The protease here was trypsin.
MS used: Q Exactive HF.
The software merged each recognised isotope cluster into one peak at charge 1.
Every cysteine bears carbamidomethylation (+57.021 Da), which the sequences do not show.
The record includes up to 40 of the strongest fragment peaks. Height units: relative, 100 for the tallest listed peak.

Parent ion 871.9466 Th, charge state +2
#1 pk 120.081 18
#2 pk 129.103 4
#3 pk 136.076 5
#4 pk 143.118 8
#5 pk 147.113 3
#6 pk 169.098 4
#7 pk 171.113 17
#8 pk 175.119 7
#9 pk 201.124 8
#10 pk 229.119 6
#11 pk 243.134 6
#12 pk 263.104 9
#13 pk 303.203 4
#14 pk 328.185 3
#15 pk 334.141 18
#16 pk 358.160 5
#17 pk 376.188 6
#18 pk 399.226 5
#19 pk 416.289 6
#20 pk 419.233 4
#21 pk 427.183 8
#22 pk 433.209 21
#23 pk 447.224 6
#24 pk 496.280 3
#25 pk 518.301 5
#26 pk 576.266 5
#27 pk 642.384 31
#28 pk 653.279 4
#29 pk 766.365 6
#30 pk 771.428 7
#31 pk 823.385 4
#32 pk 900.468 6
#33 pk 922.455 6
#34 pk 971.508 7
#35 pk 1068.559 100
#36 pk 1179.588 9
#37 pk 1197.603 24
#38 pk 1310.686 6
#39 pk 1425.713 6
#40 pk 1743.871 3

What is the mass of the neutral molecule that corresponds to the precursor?
Applying (m/z − 1.00728) × 2 yields 1741.879 Da.

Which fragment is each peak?
147.113 y1 +K | 303.203 y3 +GV | 416.289 y4 +L | 642.384 y6 +PE | 771.428 y7 +E | 900.468 y8 +E | 971.508 y9 +A | 1068.559 y10 +P | 1197.603 y11 +E | 1310.686 y12 +I | 1425.713 y13 +D | 171.113 b2 +VA | 433.209 b4 +FD | 129.103 y1-H2O | 1179.588 y11-H2O | 143.118 a2 | 169.098 internal PA | 201.124 internal DI-CO | 229.119 internal DI | 243.134 internal IE | 263.104 internal FD | 334.141 internal AFD | 358.160 internal DIE | 376.188 internal FDI | 399.226 internal ELGV | 427.183 internal EPAE | 447.224 internal AFDI | 496.280 internal PELGV | 653.279 internal PAEEPE | 120.081 Imm-F

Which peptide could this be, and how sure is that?
  VAFDIEPAEEPELGVK, almost certain, 99%